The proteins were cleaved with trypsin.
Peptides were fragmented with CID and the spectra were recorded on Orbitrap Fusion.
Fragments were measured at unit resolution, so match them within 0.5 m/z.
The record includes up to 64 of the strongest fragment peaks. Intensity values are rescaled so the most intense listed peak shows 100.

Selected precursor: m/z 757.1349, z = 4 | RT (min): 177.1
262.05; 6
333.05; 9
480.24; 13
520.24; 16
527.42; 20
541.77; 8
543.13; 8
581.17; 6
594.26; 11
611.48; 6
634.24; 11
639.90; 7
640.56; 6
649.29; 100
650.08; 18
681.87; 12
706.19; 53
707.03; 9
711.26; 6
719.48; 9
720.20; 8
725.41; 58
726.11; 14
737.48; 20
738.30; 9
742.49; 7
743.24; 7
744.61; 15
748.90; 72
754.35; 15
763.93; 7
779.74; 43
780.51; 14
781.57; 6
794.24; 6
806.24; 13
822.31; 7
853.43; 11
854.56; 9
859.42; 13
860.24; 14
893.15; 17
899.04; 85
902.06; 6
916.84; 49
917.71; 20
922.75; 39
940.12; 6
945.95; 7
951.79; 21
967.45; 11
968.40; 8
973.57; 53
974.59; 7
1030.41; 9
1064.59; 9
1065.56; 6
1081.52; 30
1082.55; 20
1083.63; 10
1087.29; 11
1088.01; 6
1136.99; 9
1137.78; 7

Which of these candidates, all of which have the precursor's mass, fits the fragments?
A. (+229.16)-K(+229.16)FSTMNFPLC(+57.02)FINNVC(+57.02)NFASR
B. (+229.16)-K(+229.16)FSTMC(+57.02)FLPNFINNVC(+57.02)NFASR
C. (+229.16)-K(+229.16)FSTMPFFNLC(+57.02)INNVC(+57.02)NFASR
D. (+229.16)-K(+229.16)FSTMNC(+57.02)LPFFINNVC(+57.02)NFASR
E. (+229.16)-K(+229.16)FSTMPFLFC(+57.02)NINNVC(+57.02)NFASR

It is E, (+229.16)-K(+229.16)FSTMPFLFC(+57.02)NINNVC(+57.02)NFASR. Matching b and y ions: 15 for A, 15 for B, 16 for C, 15 for D and 18 for E.

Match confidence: 99%
Fragment matches: 262.05 is y2, 333.05 is y3, 480.24 is y4, 594.26 is y5, 754.35 is y6, 853.43 is y7, 967.45 is y8, 1081.52 is y9, 922.75 is b4, 527.42 is b5^2, 649.29 is b7^2, 706.19 is b8^2, 779.74 is b9^2, 859.42 is b10^2, 916.84 is b11^2, 1030.41 is b13^2, 1087.29 is b14^2, 1136.99 is b15^2, 968.40 is y8+i, 1082.55 is y9+i